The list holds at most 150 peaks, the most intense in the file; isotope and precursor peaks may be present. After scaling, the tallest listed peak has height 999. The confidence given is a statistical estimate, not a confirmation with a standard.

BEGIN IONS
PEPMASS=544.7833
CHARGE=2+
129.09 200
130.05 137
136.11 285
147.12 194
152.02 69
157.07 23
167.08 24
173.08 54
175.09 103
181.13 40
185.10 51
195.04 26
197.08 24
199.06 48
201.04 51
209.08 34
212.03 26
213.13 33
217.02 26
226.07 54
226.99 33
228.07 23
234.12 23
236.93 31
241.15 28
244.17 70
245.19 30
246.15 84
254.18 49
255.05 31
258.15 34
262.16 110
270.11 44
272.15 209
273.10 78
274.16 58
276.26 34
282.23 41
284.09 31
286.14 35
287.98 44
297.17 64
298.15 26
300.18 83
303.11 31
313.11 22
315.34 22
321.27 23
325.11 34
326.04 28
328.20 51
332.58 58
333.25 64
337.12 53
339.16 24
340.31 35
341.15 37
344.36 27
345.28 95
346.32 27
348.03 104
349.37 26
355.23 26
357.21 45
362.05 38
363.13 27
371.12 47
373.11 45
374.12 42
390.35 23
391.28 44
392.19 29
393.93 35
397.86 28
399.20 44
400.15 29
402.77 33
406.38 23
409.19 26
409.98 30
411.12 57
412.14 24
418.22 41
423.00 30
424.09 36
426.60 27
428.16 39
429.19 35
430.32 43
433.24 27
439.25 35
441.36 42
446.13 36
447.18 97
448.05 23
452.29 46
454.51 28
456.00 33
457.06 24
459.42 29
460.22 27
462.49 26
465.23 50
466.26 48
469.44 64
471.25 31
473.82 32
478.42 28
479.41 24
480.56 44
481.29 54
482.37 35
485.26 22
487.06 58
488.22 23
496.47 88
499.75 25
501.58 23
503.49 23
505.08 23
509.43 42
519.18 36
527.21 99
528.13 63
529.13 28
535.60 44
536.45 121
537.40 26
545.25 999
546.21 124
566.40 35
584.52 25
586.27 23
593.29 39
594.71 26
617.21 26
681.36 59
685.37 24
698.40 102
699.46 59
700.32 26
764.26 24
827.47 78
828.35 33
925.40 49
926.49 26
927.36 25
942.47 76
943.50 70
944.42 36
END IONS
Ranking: {"[Acetyl]-QTGIQKEDK": "likely, 80%", "NEVQEVKDK": "unlikely, 5%"}
Labelled peaks under the best match: b2 = 272.15 | y1-H2O = 129.09 | y1 = 147.12 | y2 = 262.16 | b6 = 698.40 | b7 = 827.47 | b8 = 942.47 | b6 isotope = 699.46 | b6-NH3 = 681.36 | b8-NH3 = 925.40 | y3 = 391.28 | b7 isotope = 828.35 | b8-NH3 isotope = 926.49 | y5-H2O 2+ = 315.34

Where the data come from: Sample: Mus musculus. The instrument was Orbitrap Fusion Lumos. Low-resolution MS/MS; allow 0.5 m/z on fragment masses.